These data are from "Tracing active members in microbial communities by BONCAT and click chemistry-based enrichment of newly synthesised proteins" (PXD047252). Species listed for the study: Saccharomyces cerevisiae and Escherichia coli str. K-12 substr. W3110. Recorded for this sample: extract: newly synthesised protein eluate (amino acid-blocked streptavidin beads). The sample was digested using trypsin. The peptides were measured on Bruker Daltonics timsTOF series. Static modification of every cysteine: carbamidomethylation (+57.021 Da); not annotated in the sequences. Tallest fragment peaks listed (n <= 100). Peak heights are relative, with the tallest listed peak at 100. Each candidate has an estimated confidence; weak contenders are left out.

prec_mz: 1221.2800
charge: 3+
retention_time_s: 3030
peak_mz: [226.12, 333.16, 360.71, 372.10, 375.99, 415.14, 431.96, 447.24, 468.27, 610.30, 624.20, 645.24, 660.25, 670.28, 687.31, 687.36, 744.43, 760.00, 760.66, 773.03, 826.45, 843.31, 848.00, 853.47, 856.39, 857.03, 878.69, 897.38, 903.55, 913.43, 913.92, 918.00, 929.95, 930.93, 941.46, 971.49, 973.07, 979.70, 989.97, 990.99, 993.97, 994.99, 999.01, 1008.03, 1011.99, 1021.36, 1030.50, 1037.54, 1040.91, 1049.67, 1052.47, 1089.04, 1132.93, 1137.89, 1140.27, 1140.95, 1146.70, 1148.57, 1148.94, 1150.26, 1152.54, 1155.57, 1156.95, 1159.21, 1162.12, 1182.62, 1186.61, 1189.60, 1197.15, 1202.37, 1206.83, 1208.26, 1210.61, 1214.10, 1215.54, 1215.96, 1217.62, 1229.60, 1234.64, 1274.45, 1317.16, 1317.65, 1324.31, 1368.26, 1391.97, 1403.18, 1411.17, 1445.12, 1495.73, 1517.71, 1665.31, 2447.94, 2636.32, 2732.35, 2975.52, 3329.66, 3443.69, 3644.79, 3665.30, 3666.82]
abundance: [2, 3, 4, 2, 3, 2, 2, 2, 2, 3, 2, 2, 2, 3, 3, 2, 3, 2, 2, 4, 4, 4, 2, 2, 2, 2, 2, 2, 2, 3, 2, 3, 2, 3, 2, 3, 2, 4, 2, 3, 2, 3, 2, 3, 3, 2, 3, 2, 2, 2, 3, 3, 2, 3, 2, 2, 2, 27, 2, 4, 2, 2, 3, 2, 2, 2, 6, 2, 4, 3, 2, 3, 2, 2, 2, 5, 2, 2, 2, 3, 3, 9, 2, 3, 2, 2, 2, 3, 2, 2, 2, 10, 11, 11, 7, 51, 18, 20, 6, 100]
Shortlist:
  FANPQEGSVVFDDQIRGPIEFSNQELDDLIIR (prob. 90%)
Modifications: none | Elemental formula: C162H249N43O54 | Precursor mass error: +3.3 ppm | Explained intensity: 31% | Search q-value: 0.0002 | Observed mass: 3660.818 Da
Assignments: 3329.66 = y29 | 1148.57 = y30+++ | 3443.69 = y30 | 2732.35 = y23 | 1317.65 = y22++ isotope | 2975.52 = y26 | 1317.16 = y22++ | 333.16 = b3 | 670.28 = b6-NH3 | 930.93 = b17++ | 1008.03 = y17++ | 687.31 = b6 | 744.43 = y6 | 1234.64 = y21-H2O++ | 1403.18 = b25++ | 999.01 = y17-H2O++ | 1665.31 = y29++